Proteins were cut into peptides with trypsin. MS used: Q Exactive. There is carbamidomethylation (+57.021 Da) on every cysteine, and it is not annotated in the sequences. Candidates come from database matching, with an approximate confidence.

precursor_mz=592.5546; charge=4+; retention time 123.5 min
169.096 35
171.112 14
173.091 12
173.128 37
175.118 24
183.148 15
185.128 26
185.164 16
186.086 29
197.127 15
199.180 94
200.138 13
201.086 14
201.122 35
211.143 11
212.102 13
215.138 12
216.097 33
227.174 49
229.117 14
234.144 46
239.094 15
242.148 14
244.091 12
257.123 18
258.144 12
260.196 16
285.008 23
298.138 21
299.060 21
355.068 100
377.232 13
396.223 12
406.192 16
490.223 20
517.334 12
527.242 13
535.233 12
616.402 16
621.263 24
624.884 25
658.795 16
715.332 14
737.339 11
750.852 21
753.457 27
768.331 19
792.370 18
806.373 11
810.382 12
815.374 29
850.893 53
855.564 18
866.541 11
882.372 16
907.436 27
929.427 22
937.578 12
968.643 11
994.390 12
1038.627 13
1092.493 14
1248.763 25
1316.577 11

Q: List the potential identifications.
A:
* LLAAGQLAEALSHYHSAVEGDSK - very high, 99%

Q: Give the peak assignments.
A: [(199.180, "a2"), (227.174, "b2"), (234.144, "y2"), (257.123, "int AGQ"), (258.144, "int SAV"), (406.192, "y4"), (535.233, "y5"), (658.795, "y12 2+"), (715.332, "y13 2+"), (750.852, "y14 2+"), (792.370, "y8"), (806.373, "y15-H2O 2+"), (815.374, "y15 2+"), (850.893, "y16 2+"), (907.436, "y17 2+"), (929.427, "y9"), (1092.493, "y10"), (1316.577, "y12")]